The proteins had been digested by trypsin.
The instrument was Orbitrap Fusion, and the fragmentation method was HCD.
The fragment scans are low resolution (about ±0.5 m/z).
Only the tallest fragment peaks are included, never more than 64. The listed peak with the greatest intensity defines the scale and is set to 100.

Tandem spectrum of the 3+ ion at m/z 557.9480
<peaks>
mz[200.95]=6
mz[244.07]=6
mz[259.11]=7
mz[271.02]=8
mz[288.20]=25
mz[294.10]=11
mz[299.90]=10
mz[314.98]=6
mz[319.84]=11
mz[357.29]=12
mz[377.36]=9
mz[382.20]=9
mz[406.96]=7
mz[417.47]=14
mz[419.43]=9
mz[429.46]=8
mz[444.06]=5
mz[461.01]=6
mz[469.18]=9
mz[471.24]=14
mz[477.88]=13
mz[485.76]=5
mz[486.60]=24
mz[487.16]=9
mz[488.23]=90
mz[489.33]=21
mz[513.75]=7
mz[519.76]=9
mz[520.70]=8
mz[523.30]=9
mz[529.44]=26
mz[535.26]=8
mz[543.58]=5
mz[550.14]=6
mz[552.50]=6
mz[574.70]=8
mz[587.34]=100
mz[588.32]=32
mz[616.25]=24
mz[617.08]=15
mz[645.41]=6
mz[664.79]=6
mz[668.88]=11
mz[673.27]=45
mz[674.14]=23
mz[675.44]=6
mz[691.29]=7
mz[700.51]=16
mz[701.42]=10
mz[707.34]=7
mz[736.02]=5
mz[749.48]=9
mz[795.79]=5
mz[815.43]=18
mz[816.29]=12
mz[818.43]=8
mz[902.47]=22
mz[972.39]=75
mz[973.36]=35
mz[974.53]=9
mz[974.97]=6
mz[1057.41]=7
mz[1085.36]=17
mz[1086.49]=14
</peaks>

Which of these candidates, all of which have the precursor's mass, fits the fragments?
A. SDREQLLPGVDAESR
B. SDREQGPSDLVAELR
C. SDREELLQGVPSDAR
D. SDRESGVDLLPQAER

Choice B (SDREQGPSDLVAELR).

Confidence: very high, 99%
Interpreted peaks: 587.34: y5; 488.23: y4 or b4; 972.39: b9; 673.27: b6; 973.36: b9+i; 588.32: y5+i; 288.20: y2; 486.60: b9(2+); 616.25: b5; 674.14: b6+i; 902.47: y8; 815.43: y7; 1085.36: b10; 700.51: y6; 471.24: y4-NH3 or b4-NH3; 1086.49: b10+i; 477.88: b9-H2O(2+); 701.42: y6+i; 749.48: b14(2+); 519.76: y10-H2O(2+); 429.46: b8(2+)